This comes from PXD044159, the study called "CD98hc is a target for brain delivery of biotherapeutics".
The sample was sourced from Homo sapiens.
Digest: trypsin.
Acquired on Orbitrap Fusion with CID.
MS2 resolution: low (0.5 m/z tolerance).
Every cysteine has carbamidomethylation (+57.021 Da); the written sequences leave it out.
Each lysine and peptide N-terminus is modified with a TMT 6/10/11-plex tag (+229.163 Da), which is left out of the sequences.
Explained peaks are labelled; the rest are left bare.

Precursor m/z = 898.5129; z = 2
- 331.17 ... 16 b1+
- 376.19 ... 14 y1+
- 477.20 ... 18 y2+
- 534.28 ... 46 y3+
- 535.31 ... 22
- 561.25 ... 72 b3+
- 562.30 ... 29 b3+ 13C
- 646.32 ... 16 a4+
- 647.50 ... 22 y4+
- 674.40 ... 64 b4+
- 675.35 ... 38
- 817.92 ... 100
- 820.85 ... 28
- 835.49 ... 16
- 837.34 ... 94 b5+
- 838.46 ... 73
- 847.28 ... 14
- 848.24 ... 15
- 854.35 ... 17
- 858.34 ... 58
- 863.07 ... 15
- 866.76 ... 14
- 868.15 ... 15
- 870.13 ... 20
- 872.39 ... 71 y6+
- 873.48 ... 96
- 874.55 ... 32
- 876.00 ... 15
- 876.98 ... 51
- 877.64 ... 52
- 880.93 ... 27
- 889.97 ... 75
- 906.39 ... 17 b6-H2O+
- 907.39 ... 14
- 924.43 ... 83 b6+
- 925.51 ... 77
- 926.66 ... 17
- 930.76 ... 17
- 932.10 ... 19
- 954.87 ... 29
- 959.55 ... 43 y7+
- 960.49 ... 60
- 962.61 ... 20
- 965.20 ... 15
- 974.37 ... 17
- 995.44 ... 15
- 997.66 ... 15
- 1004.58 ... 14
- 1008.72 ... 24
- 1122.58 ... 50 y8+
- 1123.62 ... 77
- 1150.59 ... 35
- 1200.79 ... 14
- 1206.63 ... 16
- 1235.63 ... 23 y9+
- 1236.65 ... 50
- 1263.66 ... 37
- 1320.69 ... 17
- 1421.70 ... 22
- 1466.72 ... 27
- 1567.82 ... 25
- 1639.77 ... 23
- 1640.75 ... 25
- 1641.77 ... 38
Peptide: TTELYSPQLGTK
P(correct): 99%
Competing matches: none close
Elemental formula: C75[13C]8H136N16[15N]2O25; Calculated mass: 1795.0133 Da; Mass error: -1.1 ppm; Explained intensity: 30%; Backbone bonds with an ion: 9 of 11; Organism: Homo sapiens